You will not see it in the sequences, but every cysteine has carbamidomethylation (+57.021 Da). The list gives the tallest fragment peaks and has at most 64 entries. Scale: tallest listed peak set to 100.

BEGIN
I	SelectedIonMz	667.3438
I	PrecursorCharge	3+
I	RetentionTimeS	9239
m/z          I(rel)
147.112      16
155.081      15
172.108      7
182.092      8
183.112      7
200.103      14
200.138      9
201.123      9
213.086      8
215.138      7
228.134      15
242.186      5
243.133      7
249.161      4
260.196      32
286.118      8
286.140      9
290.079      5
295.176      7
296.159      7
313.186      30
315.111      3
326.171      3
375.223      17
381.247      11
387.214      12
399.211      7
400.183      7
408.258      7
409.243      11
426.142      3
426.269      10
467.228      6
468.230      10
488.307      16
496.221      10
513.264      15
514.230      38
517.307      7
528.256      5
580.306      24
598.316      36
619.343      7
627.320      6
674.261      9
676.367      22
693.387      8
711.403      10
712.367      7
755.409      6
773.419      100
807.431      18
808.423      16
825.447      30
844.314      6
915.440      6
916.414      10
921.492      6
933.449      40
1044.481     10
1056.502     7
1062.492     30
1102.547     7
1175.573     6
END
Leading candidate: QAIIGDINIECPGMLDLK
Certainty: 0.99
Modifications: only the fixed ones
Formula: C86H146N22O28S2
Matched intensity: 81%
Peak identities: 147.112 -> y1, 260.196 -> y2, 375.223 -> y3, 488.307 -> y4, 619.343 -> y5, 676.367 -> y6, 773.419 -> y7, 387.214 -> y7^2, 933.449 -> y8, 467.228 -> y8^2, 1062.492 -> y9, 1175.573 -> y10, 200.103 -> b2, 313.186 -> b3, 426.269 -> b4, 598.316 -> b6, 711.403 -> b7, 825.447 -> b8, 242.186 -> y2-H2O, 755.409 -> y7-H2O, 915.440 -> y8-H2O, 1044.481 -> y9-H2O, 182.092 -> b2-H2O, 295.176 -> b3-H2O, 296.159 -> b3-NH3, 408.258 -> b4-H2O, 409.243 -> b4-NH3, 580.306 -> b6-H2O, 693.387 -> b7-H2O, 807.431 -> b8-H2O, 808.423 -> b8-NH3, 172.108 -> a2, 155.081 -> internal PG, 200.138 -> internal IN-CO, 215.138 -> internal IE-CO, 228.134 -> internal IN, 243.133 -> internal IE, 286.140 -> internal IGD, 290.079 -> internal EC, 315.111 -> internal CPG, 400.183 -> internal GDIN, 514.230 -> internal PGMLD

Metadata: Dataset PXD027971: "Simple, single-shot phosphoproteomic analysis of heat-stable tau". Organisms in this study: Macaca mulatta and Rattus norvegicus. Sample conditions: material: dorsolateral prefrontal cortex; time: 19.5 years of age; age group: aged, low tau phosphorylation; extract: heat-stable fraction, total lysate (unenriched). Proteins were subjected to digestion with trypsin. Measurements were performed with Q Exactive as the instrument.